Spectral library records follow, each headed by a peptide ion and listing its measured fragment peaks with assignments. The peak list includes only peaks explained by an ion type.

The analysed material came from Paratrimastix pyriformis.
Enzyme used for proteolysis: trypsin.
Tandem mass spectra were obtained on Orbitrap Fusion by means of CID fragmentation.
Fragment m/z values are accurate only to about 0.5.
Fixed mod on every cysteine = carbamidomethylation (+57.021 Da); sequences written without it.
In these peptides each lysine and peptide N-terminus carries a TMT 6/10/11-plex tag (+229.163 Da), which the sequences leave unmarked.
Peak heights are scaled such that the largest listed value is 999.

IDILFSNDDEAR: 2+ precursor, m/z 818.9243
246.24 200 y2
315.35 113 a1
343.31 185 b1
357.18 46 y3-18
375.21 411 y3
376.21 115 y3 iso1
458.29 999 b2
459.34 366 b2 iso1
490.19 406 y4
543.31 72 a3
571.32 288 b3
572.31 130 b3 iso1
605.36 44 y5
684.47 439 b4
719.21 67 y6
806.31 135 y7
831.55 158 b5
918.51 87 b6
953.40 228 y8
1032.74 40 b7
1066.60 169 y9
1147.77 332 b8
1162.67 46 y10-17
1179.65 356 y10
1262.78 225 b9
1294.79 148 y11
1391.80 82 b10
Chance of being right: 99%

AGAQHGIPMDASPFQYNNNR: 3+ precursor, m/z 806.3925
348.02 184 b5(2+)
376.49 999 b6(2+)
429.32 60 b3
432.81 434 b7(2+)
517.11 41 y4
527.00 105 y8(2+)
529.45 61 a4
557.32 339 b4
558.36 154 b4 iso1
604.45 229 b10(2+)
674.47 276 b12-18(2+)
680.25 91 y5
683.52 242 b12(2+)
694.36 88 b5
751.38 80 b6
768.77 127 y13-18(2+) or y13-17(2+)
777.55 656 y13(2+)
836.44 54 a7
864.51 650 b7
869.72 59 b15(2+)
1052.55 323 y8
1139.68 106 y9
1210.67 102 y10
1553.79 184 y13
Chance of being right: 99%

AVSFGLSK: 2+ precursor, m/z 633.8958
273.23 204 a1
301.23 585 b1
372.32 196 a2
376.31 255 y1
400.26 566 b2
401.21 29 b2 iso1
463.32 475 y2
469.41 60 b3-18
487.34 426 b3
576.40 95 y3
606.43 151 a4
616.26 266 b4-18 or y4-17
624.87 460 p-18(2+)
691.33 204 b5
776.49 71 a6
780.52 474 y5
804.46 321 b6
849.47 29 y6-18
867.55 999 y6
868.62 89 y6 iso1
873.46 26 b7-18
891.48 141 b7
966.64 522 y7
Chance of being right: 99%

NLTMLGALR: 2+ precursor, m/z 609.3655
175.16 77 y1
271.24 81 y2-17
316.22 64 a1
344.24 296 b1
399.23 51 y4-17
416.27 78 y4
429.30 96 a2
457.27 180 b2
529.35 109 y5
558.33 120 b3
600.58 999 p-18(2+)
660.38 140 y6
689.29 243 b4
761.42 300 y7
802.49 217 b5
859.55 185 b6
874.52 335 y8
875.55 149 y8 iso1
930.49 602 b7
1015.68 62 a8
Chance of being right: 99%

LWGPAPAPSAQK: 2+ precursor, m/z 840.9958
315.38 111 a1
343.35 310 b1
376.33 114 y1
501.32 106 a2
504.37 88 y2
529.37 421 b2
530.42 35 b2 iso1
575.39 67 y3
576.88 32 y10(2+)
586.35 453 b3
587.42 35 b3 iso1
662.35 39 y4
669.86 163 y11(2+)
683.47 50 b4
726.44 166 a5
754.42 559 b5
755.61 49 b5 iso1
759.42 648 y5
760.45 65 y5 iso1
830.60 52 y6
832.09 197 p-18(2+)
894.67 71 a7
922.72 356 b7
927.72 999 y7
998.67 86 y8
1095.86 561 y9
1106.70 34 b9
1152.73 699 y10
1153.73 40 y10 iso1
1177.80 63 b10
1305.91 92 b11
1307.10 30 b11 iso1
1338.92 493 y11
1339.99 36 y11 iso1
Chance of being right: 99%